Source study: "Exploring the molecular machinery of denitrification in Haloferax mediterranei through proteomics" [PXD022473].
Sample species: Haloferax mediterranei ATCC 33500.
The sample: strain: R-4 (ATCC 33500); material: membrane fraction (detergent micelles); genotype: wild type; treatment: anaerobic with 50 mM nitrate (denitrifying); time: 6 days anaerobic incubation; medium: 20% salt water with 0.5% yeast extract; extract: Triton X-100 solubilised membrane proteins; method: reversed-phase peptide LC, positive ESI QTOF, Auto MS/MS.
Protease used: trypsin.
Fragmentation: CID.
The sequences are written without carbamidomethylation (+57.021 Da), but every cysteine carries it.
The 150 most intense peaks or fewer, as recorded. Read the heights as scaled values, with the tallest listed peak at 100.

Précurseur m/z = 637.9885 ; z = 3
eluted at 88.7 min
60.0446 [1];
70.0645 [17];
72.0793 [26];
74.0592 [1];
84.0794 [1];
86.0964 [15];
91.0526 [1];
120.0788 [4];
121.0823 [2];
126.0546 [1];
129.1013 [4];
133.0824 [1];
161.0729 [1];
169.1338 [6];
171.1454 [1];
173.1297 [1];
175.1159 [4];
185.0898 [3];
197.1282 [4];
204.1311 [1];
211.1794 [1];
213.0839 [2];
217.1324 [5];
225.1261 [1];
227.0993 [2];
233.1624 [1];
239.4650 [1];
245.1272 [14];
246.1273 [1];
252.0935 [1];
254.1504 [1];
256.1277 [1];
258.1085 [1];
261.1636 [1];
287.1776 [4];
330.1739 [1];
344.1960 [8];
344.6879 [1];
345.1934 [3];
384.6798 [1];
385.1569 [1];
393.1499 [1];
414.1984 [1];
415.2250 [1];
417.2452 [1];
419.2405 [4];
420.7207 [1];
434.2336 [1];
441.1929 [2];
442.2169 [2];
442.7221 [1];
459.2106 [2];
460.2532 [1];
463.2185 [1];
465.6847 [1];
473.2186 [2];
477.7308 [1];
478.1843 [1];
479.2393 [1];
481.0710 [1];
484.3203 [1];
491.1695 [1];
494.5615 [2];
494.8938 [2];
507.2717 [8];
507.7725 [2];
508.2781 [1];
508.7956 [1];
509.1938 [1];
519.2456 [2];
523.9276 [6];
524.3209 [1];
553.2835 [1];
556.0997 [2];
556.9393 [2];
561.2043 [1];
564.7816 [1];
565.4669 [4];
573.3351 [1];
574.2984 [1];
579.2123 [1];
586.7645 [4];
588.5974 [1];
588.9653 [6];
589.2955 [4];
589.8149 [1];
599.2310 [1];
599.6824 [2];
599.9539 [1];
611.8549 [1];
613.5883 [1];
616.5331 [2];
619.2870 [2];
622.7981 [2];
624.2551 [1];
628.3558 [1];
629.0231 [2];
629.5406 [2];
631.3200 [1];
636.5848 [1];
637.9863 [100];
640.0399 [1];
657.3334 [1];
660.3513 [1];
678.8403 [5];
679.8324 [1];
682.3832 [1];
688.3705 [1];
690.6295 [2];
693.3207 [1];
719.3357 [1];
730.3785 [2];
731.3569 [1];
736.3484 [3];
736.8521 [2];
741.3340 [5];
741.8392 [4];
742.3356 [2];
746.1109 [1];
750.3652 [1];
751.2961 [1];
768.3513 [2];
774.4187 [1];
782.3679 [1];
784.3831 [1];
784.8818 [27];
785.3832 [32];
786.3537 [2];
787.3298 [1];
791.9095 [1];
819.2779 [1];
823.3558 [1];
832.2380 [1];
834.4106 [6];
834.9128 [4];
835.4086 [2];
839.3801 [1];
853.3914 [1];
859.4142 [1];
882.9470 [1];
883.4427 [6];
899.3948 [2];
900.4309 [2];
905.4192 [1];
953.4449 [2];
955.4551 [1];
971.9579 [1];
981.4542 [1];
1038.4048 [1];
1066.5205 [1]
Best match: FPVPDLDDLPDDLRER
Assignment confidence: very high
Formula: C84H130N22O29; Monoisotopic mass: 1910.9374 Da; Error: +3.3 ppm; Explained intensity: 64%; Protein match: Alkylhydroperoxidase (HFX_1239, I3R3Z2); Position in protein: 9-24; Organism: Haloferax mediterranei; Order taken from the database: L6-D7, L9-D11, R14-E15
Peaks accounted for:
| m/z | ion |
|---|---|
| 175.12 | y1 |
| 460.25 | y3 |
| 573.34 | y4 |
| 287.18 | y4²⁺ |
| 688.37 | y5 |
| 344.69 | y5²⁺ |
| 507.27 | y8²⁺ |
| 564.78 | y9²⁺ |
| 678.84 | y11²⁺ |
| 736.35 | y12²⁺ |
| 784.88 | y13²⁺ |
| 834.41 | y14²⁺ |
| 882.95 | y15²⁺ |
| 245.13 | b2 |
| 344.20 | b3 |
| 784.38 | b7 |
| 899.39 | b8 |
| 785.38 | y6-H2O |
| 442.22 | y7-NH3²⁺ |
| 217.13 | a2 |
| 637.99 | parent³⁺ |
| 169.13 | internal PV-CO |
| 185.09 | internal PD-CO |
| 197.13 | internal PV |
| 213.08 | internal PD |
| 441.19 | internal PDLD |
| 70.06 | immonium P |
| 72.08 | immonium V |
| 86.10 | immonium L/I |
| 120.08 | immonium F |
| 442.72 | y7-NH3²⁺ 13C |
| 507.77 | y8²⁺ 13C |
| 508.28 | y8²⁺ 13C2 |
| 736.85 | y12²⁺ 13C |
| 834.91 | y14²⁺ 13C |
| 835.41 | y14²⁺ 13C2 |